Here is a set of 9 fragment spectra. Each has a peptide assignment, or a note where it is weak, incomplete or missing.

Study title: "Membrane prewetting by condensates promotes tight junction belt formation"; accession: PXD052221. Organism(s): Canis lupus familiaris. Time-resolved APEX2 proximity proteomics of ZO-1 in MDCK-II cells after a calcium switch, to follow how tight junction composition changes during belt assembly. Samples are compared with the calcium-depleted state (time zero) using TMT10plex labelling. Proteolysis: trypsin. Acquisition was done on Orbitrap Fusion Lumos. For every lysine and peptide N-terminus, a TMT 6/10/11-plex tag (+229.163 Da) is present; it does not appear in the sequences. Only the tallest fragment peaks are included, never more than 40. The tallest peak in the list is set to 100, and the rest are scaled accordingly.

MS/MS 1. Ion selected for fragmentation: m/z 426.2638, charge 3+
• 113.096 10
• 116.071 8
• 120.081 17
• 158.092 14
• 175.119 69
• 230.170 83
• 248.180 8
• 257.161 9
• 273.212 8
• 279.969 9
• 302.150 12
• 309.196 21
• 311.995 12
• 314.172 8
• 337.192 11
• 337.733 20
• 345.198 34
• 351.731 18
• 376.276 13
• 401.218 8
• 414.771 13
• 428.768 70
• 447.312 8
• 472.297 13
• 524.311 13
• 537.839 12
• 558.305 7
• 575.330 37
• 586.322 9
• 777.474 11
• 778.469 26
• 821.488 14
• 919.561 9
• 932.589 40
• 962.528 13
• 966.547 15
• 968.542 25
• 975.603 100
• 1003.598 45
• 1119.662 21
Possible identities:
1. DKPGFVR | 0.85
Modified residues: only the fixed ones; Theoretical neutral mass: 1275.7705 Da; Residues whose order the peaks leave open: P3-G4
Fragment matches: y1 (175.119); y5 (575.330); y6 (932.589); b1 (345.198); b2++ (351.731); b4++ (428.768); b5 (1003.598); y1-NH3 (158.092); y2-NH3 (257.161); y5-NH3 (558.305); a5 (975.603); PGF internal (302.150); PGFV internal (401.218); F immonium (120.081); tag ion (230.170)

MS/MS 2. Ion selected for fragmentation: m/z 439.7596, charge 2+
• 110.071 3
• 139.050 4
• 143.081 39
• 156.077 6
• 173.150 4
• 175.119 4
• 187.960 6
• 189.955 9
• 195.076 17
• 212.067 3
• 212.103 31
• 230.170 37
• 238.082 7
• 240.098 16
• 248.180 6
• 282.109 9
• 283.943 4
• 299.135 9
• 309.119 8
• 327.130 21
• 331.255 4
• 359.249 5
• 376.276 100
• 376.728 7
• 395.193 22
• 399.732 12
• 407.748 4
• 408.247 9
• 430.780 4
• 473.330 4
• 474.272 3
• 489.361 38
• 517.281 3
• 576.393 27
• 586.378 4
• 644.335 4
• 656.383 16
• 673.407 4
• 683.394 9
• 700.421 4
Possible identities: unassigned

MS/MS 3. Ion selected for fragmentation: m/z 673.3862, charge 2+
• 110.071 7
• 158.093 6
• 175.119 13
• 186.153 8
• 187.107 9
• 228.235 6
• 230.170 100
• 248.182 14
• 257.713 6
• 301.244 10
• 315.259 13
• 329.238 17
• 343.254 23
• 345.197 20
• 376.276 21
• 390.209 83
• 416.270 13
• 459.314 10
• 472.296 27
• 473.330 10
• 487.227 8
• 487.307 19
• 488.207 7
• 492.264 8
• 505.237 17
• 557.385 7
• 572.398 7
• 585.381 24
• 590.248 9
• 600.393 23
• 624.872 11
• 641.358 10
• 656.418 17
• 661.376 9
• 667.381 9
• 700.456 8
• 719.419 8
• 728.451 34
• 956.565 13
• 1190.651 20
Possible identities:
1. VSAIQIDGTGR | 0.99
Modified residues: only the fixed ones; Theoretical neutral mass: 1344.7564 Da; Residues whose order the peaks leave open: G8-G10
Fragment matches: y1 (175.119); y4 (390.209); y5 (505.237); b1 (329.238); b2 (416.270); b3 (487.307); b4 (600.393); b5 (728.451); b7 (956.565); y1-NH3 (158.093); y5-H2O (487.227); y5-NH3 (488.207); a1 (301.244); a3 (459.314); a4 (572.398); a5 (700.456); tag ion (230.170)

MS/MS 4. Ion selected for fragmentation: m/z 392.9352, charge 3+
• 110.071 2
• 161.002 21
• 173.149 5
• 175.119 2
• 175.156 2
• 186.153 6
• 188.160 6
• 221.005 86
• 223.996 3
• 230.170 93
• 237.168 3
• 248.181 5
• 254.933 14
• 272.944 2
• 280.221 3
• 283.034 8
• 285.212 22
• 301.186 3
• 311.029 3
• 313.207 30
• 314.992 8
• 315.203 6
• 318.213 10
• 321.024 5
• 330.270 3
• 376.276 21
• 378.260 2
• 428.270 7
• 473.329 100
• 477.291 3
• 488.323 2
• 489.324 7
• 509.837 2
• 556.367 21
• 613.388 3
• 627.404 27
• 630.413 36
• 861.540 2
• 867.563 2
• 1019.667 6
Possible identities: no reliable match

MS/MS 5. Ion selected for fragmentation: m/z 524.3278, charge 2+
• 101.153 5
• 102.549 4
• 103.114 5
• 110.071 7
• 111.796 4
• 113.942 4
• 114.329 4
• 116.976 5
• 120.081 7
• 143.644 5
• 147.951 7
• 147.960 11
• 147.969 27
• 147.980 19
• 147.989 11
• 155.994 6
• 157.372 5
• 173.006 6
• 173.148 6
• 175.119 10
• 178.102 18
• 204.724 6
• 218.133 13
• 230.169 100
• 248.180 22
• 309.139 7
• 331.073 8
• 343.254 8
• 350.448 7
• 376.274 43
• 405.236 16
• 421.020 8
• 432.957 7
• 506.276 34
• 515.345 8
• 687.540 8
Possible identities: unassigned

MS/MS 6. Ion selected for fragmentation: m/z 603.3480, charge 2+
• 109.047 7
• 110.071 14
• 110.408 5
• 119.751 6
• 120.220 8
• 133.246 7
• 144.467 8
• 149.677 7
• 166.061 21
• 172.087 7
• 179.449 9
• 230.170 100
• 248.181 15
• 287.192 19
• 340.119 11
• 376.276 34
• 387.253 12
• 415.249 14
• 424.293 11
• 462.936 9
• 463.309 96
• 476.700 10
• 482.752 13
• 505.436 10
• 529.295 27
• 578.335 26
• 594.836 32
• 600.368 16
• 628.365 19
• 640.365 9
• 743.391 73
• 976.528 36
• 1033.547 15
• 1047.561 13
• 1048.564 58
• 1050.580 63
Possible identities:
1. GQNVDSK | 0.85
Modified residues: only the fixed ones; Theoretical neutral mass: 1204.6817 Da; Residues whose order the peaks leave open: none
Fragment matches: y1 (376.276); y2 (463.309); y3 (578.335); b1 (287.192); b2 (415.249); b3 (529.295); b4 (628.365); b5 (743.391); a2 (387.253); a4 (600.368); p-NH3++ (594.836); tag ion (230.170)

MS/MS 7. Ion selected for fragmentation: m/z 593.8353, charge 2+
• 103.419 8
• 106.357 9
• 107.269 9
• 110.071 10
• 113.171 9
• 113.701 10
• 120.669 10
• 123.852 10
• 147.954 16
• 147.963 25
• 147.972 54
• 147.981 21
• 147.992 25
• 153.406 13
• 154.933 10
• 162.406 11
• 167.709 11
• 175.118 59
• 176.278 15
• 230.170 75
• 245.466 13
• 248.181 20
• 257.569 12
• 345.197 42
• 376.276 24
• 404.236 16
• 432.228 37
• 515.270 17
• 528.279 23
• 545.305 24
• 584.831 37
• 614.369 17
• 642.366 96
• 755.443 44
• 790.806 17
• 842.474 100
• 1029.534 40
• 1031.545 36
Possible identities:
1. DSPLPSSVR | 0.65
Fragment matches: y1 (175.118); y5 (545.305); y7 (755.443); y8 (842.474); b1 (345.197); b2 (432.228); b4 (642.366); y5-NH3 (528.279); a2 (404.236); a4 (614.369); p-H2O++ (584.831); tag ion (230.170)

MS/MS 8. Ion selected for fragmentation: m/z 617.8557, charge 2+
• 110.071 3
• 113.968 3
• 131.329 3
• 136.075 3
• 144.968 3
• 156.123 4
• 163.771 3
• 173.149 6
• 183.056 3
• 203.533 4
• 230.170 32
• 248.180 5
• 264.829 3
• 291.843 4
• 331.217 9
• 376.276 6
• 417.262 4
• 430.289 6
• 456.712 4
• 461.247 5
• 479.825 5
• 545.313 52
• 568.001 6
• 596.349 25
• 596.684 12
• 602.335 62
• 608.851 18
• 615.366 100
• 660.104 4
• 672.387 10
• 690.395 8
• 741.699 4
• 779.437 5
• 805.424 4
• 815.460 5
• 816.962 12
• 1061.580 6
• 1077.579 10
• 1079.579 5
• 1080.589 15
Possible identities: no peptide assigned

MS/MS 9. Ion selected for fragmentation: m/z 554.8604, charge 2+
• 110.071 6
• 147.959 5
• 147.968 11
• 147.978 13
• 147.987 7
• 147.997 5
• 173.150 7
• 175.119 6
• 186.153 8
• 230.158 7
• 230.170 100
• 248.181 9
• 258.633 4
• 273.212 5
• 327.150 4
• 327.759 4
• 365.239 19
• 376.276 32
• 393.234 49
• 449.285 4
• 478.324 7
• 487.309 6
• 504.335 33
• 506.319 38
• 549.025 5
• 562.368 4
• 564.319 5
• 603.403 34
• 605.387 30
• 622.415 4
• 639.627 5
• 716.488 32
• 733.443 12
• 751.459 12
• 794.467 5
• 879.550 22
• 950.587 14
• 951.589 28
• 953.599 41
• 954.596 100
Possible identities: unknown